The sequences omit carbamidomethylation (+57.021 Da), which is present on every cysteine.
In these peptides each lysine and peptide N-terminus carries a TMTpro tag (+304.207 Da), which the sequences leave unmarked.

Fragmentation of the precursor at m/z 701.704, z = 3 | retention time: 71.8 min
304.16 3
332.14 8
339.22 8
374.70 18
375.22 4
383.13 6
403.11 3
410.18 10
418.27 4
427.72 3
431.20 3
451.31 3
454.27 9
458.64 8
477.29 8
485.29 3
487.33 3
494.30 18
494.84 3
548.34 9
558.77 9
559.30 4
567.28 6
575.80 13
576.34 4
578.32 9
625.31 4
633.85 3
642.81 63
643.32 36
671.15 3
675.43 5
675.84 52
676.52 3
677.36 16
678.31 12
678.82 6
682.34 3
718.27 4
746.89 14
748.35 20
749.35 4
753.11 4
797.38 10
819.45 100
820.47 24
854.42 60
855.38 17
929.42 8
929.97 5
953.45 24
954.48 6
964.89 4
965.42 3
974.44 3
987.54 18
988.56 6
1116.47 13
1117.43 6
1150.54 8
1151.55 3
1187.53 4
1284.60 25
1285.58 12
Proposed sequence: ICVAAPAYVGDDLAHAR (99%)
Mods: only the fixed ones
Molecular formula: C86[13C]7H148N24[15N]2O27S
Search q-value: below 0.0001
Protein: N5,N10-methylenetetrahydromethanopterin reductase-related protein (KY5_6757, A0A291QK15)
Protein positions: 201-217
Taxon: Streptomyces formicae
Residues whose order the peaks leave open: none
Peak labels:
339.22 → b3^2+
374.70 → b4^2+
383.13 → y3
410.18 → b5^2+
418.27 → b1
427.72 → y8^2+
454.27 → y4
477.29 → y9^2+
494.30 → b7^2+
558.77 → y10^2+
567.28 → y5
575.80 → b8^2+
578.32 → b2
625.31 → b9^2+
633.85 → y12-H2O^2+
642.81 → y12^2+
677.36 → b3
682.34 → y6
748.35 → b4
749.35 → b4 iso1
797.38 → y7
819.45 → b5
820.47 → b5 iso1
854.42 → y8
855.38 → y8 iso1
929.42 → b15^2+
953.45 → y9
954.48 → y9 iso1
964.89 → b16^2+
987.54 → b7
988.56 → b7 iso1
1116.47 → y10
1117.43 → y10 iso1
1150.54 → b8
1151.55 → b8 iso1
1187.53 → y11
1284.60 → y12
1285.58 → y12 iso1

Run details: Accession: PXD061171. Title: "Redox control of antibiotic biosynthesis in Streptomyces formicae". Species sampled: Streptomyces formicae. Experimental condition: material: whole-cell biomass; medium: SFM agar; time: 5 days growth. Enzyme used for proteolysis: trypsin. Instrument used: Orbitrap Eclipse. Fragmentation used: CID. Low-resolution MS/MS; allow 0.5 m/z on fragment masses.